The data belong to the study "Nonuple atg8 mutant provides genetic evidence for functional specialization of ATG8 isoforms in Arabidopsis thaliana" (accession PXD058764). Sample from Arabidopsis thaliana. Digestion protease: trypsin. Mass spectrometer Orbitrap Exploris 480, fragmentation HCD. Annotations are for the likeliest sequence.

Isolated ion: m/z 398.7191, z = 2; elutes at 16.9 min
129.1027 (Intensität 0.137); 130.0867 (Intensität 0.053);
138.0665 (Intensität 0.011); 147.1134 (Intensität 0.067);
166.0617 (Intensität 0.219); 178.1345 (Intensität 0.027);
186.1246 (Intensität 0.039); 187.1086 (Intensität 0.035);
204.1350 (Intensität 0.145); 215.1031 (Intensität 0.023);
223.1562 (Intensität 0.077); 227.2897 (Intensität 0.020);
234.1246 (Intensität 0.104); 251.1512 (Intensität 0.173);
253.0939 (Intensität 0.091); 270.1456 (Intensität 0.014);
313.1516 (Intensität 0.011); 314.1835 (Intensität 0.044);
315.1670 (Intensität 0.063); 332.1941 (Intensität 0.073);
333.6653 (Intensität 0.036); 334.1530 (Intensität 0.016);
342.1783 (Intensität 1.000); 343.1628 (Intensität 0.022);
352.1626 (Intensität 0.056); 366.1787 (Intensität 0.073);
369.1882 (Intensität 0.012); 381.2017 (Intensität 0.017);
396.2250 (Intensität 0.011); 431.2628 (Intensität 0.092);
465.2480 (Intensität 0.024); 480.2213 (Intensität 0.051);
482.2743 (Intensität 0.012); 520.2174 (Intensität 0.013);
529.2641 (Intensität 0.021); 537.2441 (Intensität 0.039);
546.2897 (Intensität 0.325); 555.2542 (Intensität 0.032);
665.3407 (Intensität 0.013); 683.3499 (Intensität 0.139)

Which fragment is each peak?
147.1134 [y1 +K], 204.1350 [y2 +G], 332.1941 [y3 +Q], 431.2628 [y4 +V], 546.2897 [y5 +D], 683.3499 [y6 +H], 342.1783 [y6++], 251.1512 [b2 +IH], 366.1787 [b3 +D], 465.2480 [b4 +V], 129.1027 [y1-H2O], 130.0867 [y1-NH3], 186.1246 [y2-H2O], 187.1086 [y2-NH3], 314.1835 [y3-H2O], 315.1670 [y3-NH3], 529.2641 [y5-NH3], 665.3407 [y6-H2O], 333.6653 [y6-NH3++], 223.1562 [a2], 215.1031 [DV internal], 253.0939 [HD internal], 343.1628 [DVQ internal], 352.1626 [HDV internal], 480.2213 [HDVQ internal]

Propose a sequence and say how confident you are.
IHDVQGK 99%

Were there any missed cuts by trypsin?
Missed cleavages: none.

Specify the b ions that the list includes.
b2, b3 and b4.

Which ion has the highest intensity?
You are looking at y6++ at m/z 342.1783, which corresponds to the last 6 residues (HDVQGK), charge 2+.

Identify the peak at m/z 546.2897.
The m/z 546.2897 peak is y5, meaning the last 5 residues (DVQGK), charge 1+.